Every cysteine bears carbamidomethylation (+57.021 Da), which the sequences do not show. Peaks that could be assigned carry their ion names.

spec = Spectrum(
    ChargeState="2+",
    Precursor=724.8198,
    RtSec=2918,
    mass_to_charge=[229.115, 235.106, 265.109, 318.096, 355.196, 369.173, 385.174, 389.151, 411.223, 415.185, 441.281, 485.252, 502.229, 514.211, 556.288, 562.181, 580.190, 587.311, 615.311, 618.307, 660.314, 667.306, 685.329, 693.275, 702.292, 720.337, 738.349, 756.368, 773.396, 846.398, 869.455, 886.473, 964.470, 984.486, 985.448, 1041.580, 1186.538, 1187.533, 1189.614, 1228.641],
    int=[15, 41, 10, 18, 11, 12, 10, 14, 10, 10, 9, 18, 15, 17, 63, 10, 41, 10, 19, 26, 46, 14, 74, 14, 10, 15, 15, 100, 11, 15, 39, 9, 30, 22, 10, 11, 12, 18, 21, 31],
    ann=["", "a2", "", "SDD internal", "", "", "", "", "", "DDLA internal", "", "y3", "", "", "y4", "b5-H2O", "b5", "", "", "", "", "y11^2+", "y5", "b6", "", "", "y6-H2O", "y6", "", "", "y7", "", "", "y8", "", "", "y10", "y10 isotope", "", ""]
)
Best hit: DFSDDLAEAFYR
Estimated probability: 99%
Mods: none; Elemental formula: C65H89N15O23; Monoisotopic mass: 1447.6256 Da; Share of listed intensity explained: 57%; From protein: MarR-family HTH transcriptional regulator / N-acyltransferase (CCNA_03989, A0A0H3J4B5); Protein positions: 168-179; Protein's organism: Caulobacter vibrioides; Observed mass: 1447.625 Da

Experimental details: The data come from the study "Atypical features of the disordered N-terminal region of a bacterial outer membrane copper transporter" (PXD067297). Taxon: Caulobacter vibrioides NA1000. Sample details: strain: NA1000; medium: PYE. The digesting enzyme was trypsin. For these measurements the instrument was timsTOF Pro.